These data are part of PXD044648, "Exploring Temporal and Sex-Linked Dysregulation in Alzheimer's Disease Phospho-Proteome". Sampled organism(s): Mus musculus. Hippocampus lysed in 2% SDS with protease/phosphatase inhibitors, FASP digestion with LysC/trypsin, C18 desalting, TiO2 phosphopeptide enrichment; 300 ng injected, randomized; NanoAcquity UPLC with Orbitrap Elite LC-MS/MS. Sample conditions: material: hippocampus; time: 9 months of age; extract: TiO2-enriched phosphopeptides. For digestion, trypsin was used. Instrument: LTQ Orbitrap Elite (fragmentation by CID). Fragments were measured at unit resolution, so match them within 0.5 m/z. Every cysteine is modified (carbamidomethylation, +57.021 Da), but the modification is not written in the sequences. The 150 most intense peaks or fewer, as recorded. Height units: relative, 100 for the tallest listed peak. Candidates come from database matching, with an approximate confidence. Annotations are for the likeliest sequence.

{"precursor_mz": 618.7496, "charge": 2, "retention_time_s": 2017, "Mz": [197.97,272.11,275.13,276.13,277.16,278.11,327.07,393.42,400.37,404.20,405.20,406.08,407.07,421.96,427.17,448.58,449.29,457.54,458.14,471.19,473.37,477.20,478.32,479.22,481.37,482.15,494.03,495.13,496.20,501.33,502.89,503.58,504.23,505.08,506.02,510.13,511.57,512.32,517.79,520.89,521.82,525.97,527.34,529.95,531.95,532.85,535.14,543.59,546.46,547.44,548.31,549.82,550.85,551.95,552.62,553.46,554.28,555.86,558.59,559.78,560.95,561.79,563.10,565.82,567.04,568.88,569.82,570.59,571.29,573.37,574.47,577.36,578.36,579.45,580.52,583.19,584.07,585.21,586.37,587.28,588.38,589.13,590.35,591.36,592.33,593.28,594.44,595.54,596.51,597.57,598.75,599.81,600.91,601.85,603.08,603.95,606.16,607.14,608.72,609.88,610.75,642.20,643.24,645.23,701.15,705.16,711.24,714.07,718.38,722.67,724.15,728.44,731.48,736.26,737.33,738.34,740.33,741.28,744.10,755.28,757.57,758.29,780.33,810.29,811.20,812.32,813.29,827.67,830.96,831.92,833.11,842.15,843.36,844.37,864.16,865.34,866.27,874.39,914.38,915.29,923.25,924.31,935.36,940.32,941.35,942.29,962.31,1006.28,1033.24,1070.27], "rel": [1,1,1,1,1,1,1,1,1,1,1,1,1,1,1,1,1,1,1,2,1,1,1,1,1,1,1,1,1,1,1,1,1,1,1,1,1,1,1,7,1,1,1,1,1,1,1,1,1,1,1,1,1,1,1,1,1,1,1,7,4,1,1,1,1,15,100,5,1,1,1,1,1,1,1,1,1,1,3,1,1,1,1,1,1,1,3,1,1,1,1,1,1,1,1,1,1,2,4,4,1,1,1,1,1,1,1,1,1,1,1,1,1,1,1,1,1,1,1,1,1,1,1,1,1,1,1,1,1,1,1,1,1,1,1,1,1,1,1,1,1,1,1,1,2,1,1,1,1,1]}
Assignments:
471.19  y8^2
569.82  parent-H3PO4^2
941.35  y8
942.29  y8+i
Ranked matches:
#1 S[Phospho]KES[Phospho]LQEAGK (tentative)
Neutral mass: 1235.485 Da